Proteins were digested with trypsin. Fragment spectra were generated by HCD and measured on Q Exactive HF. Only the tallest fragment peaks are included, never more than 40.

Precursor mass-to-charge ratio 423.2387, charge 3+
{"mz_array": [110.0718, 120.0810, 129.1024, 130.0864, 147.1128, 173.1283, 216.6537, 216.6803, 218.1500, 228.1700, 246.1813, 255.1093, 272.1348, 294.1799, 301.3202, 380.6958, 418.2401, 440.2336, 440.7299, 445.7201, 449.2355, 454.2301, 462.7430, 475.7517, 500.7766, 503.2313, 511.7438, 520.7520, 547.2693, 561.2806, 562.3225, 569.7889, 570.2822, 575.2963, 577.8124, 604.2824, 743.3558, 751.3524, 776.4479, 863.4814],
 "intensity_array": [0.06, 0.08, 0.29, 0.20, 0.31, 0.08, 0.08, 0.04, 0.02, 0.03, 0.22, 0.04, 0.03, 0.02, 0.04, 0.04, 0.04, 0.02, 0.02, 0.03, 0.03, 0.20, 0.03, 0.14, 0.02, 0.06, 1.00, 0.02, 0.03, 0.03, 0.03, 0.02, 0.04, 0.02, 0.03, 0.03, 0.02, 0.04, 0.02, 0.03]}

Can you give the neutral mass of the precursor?
1266.694 Da, from (m/z − 1.00728) × 3.

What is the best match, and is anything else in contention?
{"LPGHSTILNSTK": "99%"}

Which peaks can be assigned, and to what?
| m/z | ion |
|---|---|
| 110.0718 | immonium H |
| 129.1024 | y1-H2O |
| 130.0864 | y1-NH3 |
| 147.1128 | y1 |
| 449.2355 | y4 |
| 500.7766 | y9++ |
| 562.3225 | y5 |
| 575.2963 | b6-H2O |
| 577.8124 | y11++ |
| 776.4479 | y7 |
| 863.4814 | y8 |

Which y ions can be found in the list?
y1, y4, y5, y7, y8, y9 and y11.

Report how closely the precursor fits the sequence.
m/z calculated: 423.2383. Resulting error: +0.8 ppm.

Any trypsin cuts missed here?
None were missed.

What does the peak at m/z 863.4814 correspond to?
mz=863.4814; ion=y8; description=the last 8 residues (STILNSTK), charge 1+